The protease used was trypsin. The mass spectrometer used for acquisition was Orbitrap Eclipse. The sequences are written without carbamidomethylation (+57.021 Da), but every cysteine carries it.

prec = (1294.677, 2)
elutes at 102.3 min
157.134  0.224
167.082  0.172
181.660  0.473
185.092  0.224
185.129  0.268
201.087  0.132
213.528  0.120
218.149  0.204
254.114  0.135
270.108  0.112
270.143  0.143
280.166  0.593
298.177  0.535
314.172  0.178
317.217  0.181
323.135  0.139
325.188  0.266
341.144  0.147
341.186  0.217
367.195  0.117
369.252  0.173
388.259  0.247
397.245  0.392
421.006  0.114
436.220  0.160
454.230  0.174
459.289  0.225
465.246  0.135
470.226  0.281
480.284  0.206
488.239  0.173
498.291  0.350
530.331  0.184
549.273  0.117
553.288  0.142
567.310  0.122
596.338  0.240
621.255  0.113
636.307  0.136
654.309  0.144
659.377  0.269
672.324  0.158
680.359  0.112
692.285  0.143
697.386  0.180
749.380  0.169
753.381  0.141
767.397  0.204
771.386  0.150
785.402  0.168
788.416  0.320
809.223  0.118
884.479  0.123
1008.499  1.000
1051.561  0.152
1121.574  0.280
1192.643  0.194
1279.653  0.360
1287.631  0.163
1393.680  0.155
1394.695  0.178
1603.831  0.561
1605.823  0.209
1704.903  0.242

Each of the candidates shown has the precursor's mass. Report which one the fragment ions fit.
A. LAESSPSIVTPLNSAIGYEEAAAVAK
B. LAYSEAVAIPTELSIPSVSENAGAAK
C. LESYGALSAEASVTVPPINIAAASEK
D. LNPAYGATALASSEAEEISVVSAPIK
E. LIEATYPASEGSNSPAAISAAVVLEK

A

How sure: almost certain, 99%
Ions assigned:
- 218.149: y2
- 317.217: y3
- 388.259: y4
- 459.289: y5
- 530.331: y6
- 659.377: y7
- 788.416: y8
- 1008.499: y10
- 1121.574: y11
- 1192.643: y12
- 1279.653: y13
- 1393.680: y14
- 1603.831: y16
- 1704.903: y17
- 185.129: b2
- 314.172: b3
- 488.239: b5
- 672.324: b7
- 785.402: b8
- 884.479: b9
- 771.386: y8-NH3
- 470.226: b5-H2O
- 654.309: b7-H2O
- 767.397: b8-H2O
- 157.134: a2
- 167.082: SP-H2O internal
- 185.092: SP internal
- 201.087: AE internal
- 280.166: PSI-H2O internal
- 298.177: PSI internal
- 325.188: PLN internal
- 397.245: PSIV internal
- 498.291: PSIVT internal
- 596.338: PLNSAI internal
- 1394.695: y14 13C